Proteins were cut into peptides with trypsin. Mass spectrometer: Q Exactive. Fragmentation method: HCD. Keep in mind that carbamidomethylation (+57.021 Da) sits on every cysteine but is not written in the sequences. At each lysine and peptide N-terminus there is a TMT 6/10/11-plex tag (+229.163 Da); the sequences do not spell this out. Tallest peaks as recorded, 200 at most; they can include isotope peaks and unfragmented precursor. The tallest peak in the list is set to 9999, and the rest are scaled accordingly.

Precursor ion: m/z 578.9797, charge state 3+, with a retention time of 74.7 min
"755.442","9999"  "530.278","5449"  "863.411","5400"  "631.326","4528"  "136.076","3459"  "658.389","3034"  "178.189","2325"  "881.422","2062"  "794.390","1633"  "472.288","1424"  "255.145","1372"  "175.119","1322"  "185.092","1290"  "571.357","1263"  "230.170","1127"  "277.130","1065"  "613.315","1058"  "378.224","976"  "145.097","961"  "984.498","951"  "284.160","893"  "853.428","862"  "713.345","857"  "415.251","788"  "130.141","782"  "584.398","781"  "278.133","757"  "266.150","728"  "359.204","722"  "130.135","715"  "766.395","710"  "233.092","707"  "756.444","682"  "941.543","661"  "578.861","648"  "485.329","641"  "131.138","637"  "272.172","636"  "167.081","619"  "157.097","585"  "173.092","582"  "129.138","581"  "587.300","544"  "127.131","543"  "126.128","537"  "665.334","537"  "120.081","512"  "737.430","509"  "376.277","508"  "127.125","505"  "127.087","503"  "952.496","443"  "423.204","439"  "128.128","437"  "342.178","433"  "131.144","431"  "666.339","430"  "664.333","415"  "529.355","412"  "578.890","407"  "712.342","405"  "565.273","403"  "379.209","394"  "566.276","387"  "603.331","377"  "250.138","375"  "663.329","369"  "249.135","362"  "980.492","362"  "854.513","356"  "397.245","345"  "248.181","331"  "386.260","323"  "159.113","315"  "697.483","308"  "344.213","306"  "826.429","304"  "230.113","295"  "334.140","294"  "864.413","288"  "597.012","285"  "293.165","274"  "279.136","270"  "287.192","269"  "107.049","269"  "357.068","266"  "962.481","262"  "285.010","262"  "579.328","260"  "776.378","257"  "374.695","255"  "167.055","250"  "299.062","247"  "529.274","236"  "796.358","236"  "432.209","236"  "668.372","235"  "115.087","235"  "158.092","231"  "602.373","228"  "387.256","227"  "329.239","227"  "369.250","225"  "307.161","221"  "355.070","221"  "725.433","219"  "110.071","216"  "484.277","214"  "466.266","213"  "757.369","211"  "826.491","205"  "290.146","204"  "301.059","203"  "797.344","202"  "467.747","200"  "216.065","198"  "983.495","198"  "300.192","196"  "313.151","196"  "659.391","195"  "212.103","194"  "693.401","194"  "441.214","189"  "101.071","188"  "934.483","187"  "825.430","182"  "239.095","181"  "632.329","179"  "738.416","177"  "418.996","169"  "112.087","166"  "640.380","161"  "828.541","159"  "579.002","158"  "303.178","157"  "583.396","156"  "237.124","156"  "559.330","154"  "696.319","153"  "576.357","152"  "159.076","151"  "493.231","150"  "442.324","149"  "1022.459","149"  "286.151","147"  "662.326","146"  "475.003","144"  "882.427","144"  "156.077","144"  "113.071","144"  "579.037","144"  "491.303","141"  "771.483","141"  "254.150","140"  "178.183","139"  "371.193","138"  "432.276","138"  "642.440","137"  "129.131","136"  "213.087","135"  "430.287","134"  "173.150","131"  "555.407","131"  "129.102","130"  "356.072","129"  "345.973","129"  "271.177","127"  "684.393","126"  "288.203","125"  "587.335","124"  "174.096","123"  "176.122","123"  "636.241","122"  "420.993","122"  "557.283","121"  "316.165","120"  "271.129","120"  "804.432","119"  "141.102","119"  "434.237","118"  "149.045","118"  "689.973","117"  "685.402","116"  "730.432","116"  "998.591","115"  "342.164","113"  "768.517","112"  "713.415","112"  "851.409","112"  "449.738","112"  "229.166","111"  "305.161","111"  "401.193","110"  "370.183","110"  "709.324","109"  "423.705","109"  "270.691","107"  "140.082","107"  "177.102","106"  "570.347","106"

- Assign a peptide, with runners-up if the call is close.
  1. GGADTYSVPSVLSPR	99%

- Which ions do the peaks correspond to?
  immonium R-NH3 = 112.087 | reporter = 126.128 | reporter = 127.125 | reporter = 127.131 | reporter = 128.128 | reporter = 129.131 | reporter = 129.138 | reporter = 130.135 | reporter = 130.141 | reporter = 131.138 | reporter = 131.144 | immonium Y = 136.076 | internal PS-CO = 157.097 | y1-NH3 = 158.092 | internal PS-H2O = 167.081 | y1 = 175.119 | y1 13C = 176.122 | internal PS = 185.092 | whole tag = 230.170 | y2-NH3 = 255.145 | internal SVP-H2O = 266.150 | y2 = 272.172 | internal SVP = 284.160 | b1 = 287.192 | internal SVL = 300.192 | y3-NH3 = 342.178 | b2 = 344.213 | y3 = 359.204 | internal SVPS = 371.193 | y7^2+ = 378.224 | a3 = 387.256 | b3-H2O = 397.245 | b3 = 415.251 | y4 = 472.288 | internal PSVLS = 484.277 | b4 = 530.278 | y5 = 571.357 | y11^2+ = 603.331 | b5-H2O = 613.315 | b5 = 631.326 | b5 13C = 632.329 | y6-H2O = 640.380 | y6 = 658.389 | y6 13C = 659.391 | y7-H2O = 737.430 | y7-NH3 = 738.416 | y7 = 755.442 | y7 13C = 756.444 | a6 = 766.395 | b6-H2O = 776.378 | b6 = 794.390 | a7 = 853.428 | y8 = 854.513 | b7-H2O = 863.411 | b7-H2O 13C = 864.413 | b7 = 881.422 | b7 13C = 882.427 | y9 = 941.543 | a8 = 952.496 | b8-H2O = 962.481 | b8 = 980.492

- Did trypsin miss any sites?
  Missed sites: 0.

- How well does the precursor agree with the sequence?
  theoretical_mz=578.9790; error=+1.2 ppm.

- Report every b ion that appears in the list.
  b1, b2, b3, b4, b5, b6, b7 and b8.

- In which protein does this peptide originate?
  Nidogen-1 (NID1, P14543), residues 321 to 335.